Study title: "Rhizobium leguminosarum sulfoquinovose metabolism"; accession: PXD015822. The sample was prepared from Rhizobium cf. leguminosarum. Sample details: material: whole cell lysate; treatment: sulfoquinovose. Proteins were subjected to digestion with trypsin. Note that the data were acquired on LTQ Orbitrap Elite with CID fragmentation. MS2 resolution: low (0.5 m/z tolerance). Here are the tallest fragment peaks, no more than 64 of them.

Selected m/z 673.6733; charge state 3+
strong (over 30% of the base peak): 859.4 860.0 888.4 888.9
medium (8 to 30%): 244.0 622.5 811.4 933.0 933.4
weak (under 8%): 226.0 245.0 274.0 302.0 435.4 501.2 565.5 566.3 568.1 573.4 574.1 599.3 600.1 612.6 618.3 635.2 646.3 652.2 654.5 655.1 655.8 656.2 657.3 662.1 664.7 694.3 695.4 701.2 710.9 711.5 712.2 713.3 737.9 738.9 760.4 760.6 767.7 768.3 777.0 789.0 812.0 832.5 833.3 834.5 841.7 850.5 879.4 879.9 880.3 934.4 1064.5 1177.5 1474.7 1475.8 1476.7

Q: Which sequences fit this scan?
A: GPFPTVLGDISFDEKGDPK, probability 99%

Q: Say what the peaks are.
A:
226.0	y2-H2O
244.0	y2
274.0	a3
302.0	b3
568.1	y10++
573.4	y16+++
599.3	b6
622.5	y17+++
664.7	b13-H2O++
710.9	y13++
712.2	b7
713.3	b7 M+1
760.6	y14++
811.4	y15++
859.4	y16++
879.4	b17-H2O++
888.9	b17++
933.4	y17++
1475.8	b14
1476.7	b14 M+1

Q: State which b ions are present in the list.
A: b3, b6, b7, b14 and b17.

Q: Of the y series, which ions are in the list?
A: y2, y10, y13, y14, y15, y16 and y17.

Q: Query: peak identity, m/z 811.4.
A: For m/z 811.4, the assignment is y15++: the last 15 residues (TVLGDISFDEKGDPK), charge 2+.

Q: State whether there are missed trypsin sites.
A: 1, after K15.